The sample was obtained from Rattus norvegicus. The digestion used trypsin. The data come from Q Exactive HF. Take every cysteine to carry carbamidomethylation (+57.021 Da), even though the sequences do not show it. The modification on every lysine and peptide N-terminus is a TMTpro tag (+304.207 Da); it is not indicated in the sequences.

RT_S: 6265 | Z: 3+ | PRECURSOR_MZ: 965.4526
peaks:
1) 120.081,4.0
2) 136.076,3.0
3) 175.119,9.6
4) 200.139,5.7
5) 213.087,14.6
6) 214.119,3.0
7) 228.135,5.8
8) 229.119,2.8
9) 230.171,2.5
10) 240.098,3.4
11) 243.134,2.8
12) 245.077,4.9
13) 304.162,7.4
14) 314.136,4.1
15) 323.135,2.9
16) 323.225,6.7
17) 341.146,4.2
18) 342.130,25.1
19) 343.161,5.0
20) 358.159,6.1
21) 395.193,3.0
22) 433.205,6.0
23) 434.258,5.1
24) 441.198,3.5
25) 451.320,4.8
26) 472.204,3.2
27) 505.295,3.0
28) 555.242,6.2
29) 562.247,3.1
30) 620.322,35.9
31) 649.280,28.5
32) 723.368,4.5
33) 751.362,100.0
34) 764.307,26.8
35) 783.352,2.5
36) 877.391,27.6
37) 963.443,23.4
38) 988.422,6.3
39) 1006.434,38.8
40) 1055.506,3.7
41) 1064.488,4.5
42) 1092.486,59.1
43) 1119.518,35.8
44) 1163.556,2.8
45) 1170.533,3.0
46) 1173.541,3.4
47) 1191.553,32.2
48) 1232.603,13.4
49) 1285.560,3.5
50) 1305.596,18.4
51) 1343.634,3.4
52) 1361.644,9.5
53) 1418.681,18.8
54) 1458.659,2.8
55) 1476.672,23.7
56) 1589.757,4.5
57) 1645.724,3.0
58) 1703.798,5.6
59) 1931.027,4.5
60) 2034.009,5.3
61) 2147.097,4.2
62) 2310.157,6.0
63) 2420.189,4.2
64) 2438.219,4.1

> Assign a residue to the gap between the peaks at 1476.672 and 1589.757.
Gap 113.085: leucine or isoleucine (L/I), residue mass 113.084.

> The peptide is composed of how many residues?
Residues: 22.

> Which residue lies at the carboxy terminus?
R, arginine.

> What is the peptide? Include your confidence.
1. EADMPDEVNIDELLELDSEEER: almost certain

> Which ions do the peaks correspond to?
175.119 -> y1; 304.162 -> y2; 433.205 -> y3; 562.247 -> y4; 649.280 -> y5; 764.307 -> y6; 877.391 -> y7; 1006.434 -> y8; 1119.518 -> y9; 1232.603 -> y10; 1361.644 -> y11; 1476.672 -> y12; 1589.757 -> y13; 1703.798 -> y14; 434.258 -> b1; 505.295 -> b2; 620.322 -> b3; 751.362 -> b4; 963.443 -> b6; 1092.486 -> b7; 1191.553 -> b8; 1305.596 -> b9; 1418.681 -> b10; 988.422 -> y8-18; 1343.634 -> y11-18; 1458.659 -> y12-18; 1173.541 -> b8-18; 1645.724 -> b12-17; 723.368 -> a4; 1064.488 -> a7; 1163.556 -> a8; 200.139 -> internal NI-28; 213.087 -> internal PD; 214.119 -> internal VN; 228.135 -> internal NI; 229.119 -> internal EV; 243.134 -> internal EL; 245.077 -> internal DE; 342.130 -> internal PDE; 343.161 -> internal EVN; 358.159 -> internal IDE; 441.198 -> internal PDEV; 472.204 -> internal NIDE; 555.242 -> internal PDEVN

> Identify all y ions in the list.
y1, y2, y3, y4, y5, y6, y7, y8, y9, y10, y11, y12, y13 and y14.

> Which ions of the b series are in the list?
b1, b2, b3, b4, b6, b7, b8, b9 and b10.

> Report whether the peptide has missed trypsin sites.
Missed sites: 0.